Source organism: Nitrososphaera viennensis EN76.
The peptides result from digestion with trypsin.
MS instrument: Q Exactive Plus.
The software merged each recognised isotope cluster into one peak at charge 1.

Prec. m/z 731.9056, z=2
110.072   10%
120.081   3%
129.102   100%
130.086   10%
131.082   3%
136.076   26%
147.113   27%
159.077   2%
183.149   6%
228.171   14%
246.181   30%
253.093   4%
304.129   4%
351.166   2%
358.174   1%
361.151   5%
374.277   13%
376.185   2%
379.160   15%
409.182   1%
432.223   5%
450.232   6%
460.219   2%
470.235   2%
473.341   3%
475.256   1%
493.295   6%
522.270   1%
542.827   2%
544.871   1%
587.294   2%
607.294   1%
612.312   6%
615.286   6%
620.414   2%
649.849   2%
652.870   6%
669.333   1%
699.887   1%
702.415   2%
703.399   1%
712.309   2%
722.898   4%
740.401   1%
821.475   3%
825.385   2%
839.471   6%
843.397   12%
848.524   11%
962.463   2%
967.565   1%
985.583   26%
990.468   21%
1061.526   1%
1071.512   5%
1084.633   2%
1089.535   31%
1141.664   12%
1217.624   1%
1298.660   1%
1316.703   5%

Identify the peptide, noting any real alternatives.
GTYGVHDIFVKVK (confident, 99%)

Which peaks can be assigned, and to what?
110.072 [immonium H] | 120.081 [immonium F] | 129.102 [y1-H2O+] | 130.086 [y1-NH3+] | 131.082 [a2+] | 136.076 [immonium Y] | 147.113 [y1+] | 159.077 [b2+] | 228.171 [y2-H2O+] | 246.181 [y2+] | 253.093 [HD internal] | 304.129 [b3-H2O+] | 351.166 [a4+] | 361.151 [b4-H2O+] | 374.277 [y3+] | 376.185 [DIF internal] | 379.160 [b4+] | 409.182 [GVHD internal] | 460.219 [b5-H2O+] | 473.341 [y4+] | 475.256 [DIFV internal] | 493.295 [y8++] | 542.827 [y9++] | 587.294 [a6+] | 615.286 [b6+] | 620.414 [y5+] | 649.849 [b12-H2O++] | 652.870 [y11++] | 703.399 [y12++] | 712.309 [b7-H2O+] | 722.898 [parent-H2O++] | 825.385 [b8-H2O+] | 843.397 [b8+] | 848.524 [y7+] | 967.565 [y8-H2O+] | 985.583 [y8+] | 990.468 [b9+] | 1071.512 [b10-H2O+] | 1089.535 [b10+] | 1141.664 [y10+] | 1217.624 [b11+] | 1316.703 [b12+]